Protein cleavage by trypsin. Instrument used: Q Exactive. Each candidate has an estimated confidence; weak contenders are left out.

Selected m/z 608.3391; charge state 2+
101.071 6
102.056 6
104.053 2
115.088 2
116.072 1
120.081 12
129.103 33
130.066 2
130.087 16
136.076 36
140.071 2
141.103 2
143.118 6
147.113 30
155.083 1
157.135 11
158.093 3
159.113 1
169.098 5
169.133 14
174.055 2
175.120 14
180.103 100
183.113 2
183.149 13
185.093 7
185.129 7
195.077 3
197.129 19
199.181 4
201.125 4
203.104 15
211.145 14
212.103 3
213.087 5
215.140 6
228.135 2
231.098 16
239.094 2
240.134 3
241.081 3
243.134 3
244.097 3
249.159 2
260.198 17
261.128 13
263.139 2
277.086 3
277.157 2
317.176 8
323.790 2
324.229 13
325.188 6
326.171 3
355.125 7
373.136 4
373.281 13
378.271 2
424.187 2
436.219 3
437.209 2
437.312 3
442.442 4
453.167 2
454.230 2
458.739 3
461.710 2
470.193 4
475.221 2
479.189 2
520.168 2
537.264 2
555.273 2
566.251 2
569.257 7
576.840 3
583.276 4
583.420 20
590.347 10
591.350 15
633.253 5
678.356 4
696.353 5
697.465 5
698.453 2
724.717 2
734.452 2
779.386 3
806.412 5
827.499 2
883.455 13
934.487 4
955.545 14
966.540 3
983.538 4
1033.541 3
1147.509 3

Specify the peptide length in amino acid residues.
Residue count: 10.

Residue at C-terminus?
Lysine, i.e. K.

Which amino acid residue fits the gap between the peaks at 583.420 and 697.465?
Difference 114.045, in line with asparagine (N) (residue mass 114.043).

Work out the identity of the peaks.
- y1, 147.113
- y2, 260.198
- y3, 373.281
- y5, 583.420
- y6, 697.465
- y8, 955.545
- b2, 261.128
- b5, 633.253
- y1-H2O, 129.103
- y1-NH3, 130.087
- b2-CH4SO, 197.129
- b3-CH4SO, 326.171
- b5-CH4SO, 569.257
- Imm-E, 102.056
- Imm-M, 104.053

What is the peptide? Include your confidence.
LM(ox)EENPLLLK [99%]